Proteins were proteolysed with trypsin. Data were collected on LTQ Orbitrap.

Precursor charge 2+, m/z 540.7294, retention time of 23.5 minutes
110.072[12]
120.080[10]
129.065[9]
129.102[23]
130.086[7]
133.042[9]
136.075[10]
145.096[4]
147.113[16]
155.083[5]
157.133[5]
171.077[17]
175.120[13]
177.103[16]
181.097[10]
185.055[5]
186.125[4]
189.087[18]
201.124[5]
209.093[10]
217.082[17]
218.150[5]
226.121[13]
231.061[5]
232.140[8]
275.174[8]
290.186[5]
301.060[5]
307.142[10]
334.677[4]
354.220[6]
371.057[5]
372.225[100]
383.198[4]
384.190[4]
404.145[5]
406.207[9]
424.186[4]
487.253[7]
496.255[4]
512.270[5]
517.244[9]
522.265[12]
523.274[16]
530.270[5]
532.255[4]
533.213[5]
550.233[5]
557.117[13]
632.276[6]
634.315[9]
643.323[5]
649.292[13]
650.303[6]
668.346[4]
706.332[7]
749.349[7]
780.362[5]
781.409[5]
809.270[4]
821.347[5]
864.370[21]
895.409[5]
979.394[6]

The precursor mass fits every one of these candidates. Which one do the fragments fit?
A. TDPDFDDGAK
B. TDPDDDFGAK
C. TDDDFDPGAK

The answer is C. Number of matched b and y ions: 6 for A, 6 for B and 10 for C.

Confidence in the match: confident
Peak assignments:
- y1, 147.113
- y2, 218.150
- y3, 275.174
- y4, 372.225
- y5, 487.253
- y6, 634.315
- y7, 749.349
- y8, 864.370
- y9, 979.394
- b2, 217.082
- y1-H2O, 129.102
- y1-NH3, 130.086
- y2-NH3, 201.124
- a2, 189.087
- PGA internal, 226.121
- immonium F, 120.080